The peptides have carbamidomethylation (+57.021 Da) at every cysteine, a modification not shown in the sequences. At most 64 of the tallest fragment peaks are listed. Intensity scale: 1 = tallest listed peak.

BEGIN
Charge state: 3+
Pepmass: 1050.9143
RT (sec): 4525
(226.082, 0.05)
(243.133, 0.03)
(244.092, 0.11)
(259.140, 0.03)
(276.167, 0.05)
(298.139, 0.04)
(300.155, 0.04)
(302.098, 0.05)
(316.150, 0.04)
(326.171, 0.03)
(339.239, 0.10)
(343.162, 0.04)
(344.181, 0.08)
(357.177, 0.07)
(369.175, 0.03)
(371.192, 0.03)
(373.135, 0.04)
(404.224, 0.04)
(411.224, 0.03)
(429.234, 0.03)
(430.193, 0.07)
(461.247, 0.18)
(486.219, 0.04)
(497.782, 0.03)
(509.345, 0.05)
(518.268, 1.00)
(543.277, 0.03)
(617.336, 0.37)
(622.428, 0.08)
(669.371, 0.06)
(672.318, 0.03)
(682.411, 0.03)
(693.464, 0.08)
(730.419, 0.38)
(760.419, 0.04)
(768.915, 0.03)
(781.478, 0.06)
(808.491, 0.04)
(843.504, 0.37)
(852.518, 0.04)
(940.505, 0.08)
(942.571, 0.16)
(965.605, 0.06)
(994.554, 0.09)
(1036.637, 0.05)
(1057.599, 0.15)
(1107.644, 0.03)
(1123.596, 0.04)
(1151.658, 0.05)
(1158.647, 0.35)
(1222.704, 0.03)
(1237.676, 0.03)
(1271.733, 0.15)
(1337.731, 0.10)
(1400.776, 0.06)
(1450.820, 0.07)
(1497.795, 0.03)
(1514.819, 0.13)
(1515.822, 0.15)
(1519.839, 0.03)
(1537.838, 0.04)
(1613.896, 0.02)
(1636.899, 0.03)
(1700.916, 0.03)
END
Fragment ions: y2+ +TR 276.167, y3+ +Q 404.224, y4+ +G 461.247, y5+ +G 518.268, y6+ +V 617.336, y7+ +L 730.419, y8+ +I 843.504, y9+ +V 942.571, y10+ +D 1057.599, y11+ +T 1158.647, y12+ +I 1271.733, y13+ +E 1400.776, y14+ +N 1514.819, y15+ +V 1613.896, y16+ +S 1700.916, b3+ +TLE 344.181, b6+ +PLK 682.411, b7+ +V 781.478, b8+ +A 852.518, b9+ +L 965.605, b10+ +A 1036.637, b11+ +D 1151.658, b12+ +A 1222.704, b13+ +D 1337.731, b13++ 669.371, b14+ +L 1450.820, b15+ +S 1537.838, b16+ +V 1636.899, b18++ +NE 940.505, y2-NH3+ 259.140, y14-NH3+ 1497.795, b3-H2O+ 326.171, b15-H2O+ 1519.839, b15-H2O++ 760.419, internal NE-H2O 226.082, internal LE 243.133, internal NE 244.092, internal DLS-H2O 298.139, internal LAD 300.155, internal DAD 302.098, internal DLS 316.150, internal PLK 339.239, internal VNE 343.162, internal NEI 357.177, internal ALAD 371.192, internal ADAD 373.135, internal ITDV 429.234, internal SVNE 430.193, internal PLKVA 509.345, internal PLKVAL 622.428, y14+ 13C 1515.822
Top candidate: TLEPLKVALADADLSVNEITDVILVGGQTR - almost certain, 99%
PTMs: none | Formula: C138H236N36O47 | Monoisotopic mass: 3149.7184 Da | Error: +0.9 ppm | Bonds covered: 24 of 29 | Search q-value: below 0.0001 | Organism: Aliivibrio salmonicida

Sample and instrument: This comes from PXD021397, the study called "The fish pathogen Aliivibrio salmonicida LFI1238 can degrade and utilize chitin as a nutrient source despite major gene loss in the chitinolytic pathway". In terms of species, the sample is from Aliivibrio salmonicida LFI1238. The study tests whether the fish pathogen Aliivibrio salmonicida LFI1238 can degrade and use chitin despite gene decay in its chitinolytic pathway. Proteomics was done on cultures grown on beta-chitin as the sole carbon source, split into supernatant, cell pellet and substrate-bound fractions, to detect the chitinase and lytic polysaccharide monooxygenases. The sample: strain: LFI1238; medium: minimal medium with 1% beta-chitin as sole carbon source; time: mid-exponential phase. The digesting enzyme was trypsin. Spectra were acquired by HCD fragmentation; the instrument was Q Exactive.